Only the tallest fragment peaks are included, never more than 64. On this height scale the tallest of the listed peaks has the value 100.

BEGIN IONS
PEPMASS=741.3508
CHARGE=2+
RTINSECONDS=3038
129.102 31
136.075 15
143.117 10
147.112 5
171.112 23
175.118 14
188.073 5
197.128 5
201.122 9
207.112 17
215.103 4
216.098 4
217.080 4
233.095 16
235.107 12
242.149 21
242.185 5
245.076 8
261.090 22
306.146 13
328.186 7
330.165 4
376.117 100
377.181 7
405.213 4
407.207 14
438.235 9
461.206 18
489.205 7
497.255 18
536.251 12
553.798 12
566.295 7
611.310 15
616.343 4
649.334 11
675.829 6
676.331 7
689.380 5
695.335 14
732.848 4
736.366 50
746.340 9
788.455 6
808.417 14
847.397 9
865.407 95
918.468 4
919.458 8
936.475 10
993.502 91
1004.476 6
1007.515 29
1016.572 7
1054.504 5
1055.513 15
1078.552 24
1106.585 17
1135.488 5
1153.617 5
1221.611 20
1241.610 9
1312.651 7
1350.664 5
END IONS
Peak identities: [(175.118, "y1"), (407.207, "y3"), (536.251, "y4"), (649.334, "y5"), (736.366, "y6"), (865.407, "y7"), (993.502, "y8"), (497.255, "y8++"), (1106.585, "y9"), (553.798, "y9++"), (1221.611, "y10"), (611.310, "y10++"), (1350.664, "y11"), (675.829, "y11++"), (261.090, "b2"), (376.117, "b3"), (489.205, "b4"), (746.340, "b6"), (847.397, "y7-H2O"), (233.095, "a2"), (461.206, "a4"), (732.848, "parent-NH3++"), (201.122, "SI internal"), (217.080, "ES internal"), (242.185, "IK internal"), (245.076, "ED internal"), (330.165, "ESI internal"), (676.331, "y11++ isotope")]
Hits: {"MEDIKESIETMR": 0.99}
Error: -2.1 ppm
Matched intensity: 61%
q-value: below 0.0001
Protein: Transmembrane emp24 domain-containing protein 1 (TMED1, Q13445)
Protein positions: 151-162
Taxon: Homo sapiens
Precursor neutral mass: 1480.687 Da
Order taken from the database: T10-M11
Probable co-eluting peptide: VAAYAAQLEQYQK, 2+, precursor 741.88. Ions: y1 147.112, b2 171.112, b3 242.149, b4 405.213, y3 438.235, y4 566.295, y5 695.335, y6 808.417, y7 936.475, y8 1007.515, y9 1078.552, y10 1241.610, y11 1312.651

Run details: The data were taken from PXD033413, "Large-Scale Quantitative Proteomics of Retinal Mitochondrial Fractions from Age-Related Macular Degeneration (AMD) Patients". The sample is from Homo sapiens. The sample: material: retinal pigment epithelium, organelle-enriched fraction; clinical group: no AMD (Minnesota Grading System stage 1). The digesting enzyme was trypsin. Data acquired on Orbitrap Fusion Lumos.